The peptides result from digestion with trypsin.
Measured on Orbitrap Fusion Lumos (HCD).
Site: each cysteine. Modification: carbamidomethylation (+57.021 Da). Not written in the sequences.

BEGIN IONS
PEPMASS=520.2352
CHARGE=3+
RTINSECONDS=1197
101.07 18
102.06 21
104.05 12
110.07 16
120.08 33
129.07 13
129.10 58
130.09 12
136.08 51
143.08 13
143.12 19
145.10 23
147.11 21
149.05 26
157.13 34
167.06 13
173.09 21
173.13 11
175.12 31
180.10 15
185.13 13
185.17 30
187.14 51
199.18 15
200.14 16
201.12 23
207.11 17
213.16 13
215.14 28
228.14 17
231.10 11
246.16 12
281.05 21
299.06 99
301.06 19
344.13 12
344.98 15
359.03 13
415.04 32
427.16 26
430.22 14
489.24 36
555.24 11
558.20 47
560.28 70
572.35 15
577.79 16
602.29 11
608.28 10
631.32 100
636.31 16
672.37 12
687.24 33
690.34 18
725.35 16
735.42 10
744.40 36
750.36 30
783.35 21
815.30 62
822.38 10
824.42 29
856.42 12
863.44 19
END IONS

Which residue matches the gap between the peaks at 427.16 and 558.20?
The spacing of 131.04 matches methionine (M), whose residue mass is 131.04.

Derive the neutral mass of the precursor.
First m/z − 1.00728, then × 3: 1557.684 Da.

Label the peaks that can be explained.
y1	175.12
y4	489.24
y5	560.28
y6	631.32
y7	744.40
b4	427.16
b5	558.20
b6	687.24
b6++	344.13
b7	815.30
imm Q	101.07
imm E	102.06
imm M	104.05
imm H	110.07

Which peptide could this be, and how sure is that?
HSSDMEQLAANAER
Reliability: 0.99
Other contenders: none

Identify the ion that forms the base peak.
m/z 631.32 is identified as y6, representing the last 6 residues (AANAER), charge 1+.

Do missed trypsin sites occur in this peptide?
Missed sites: 0.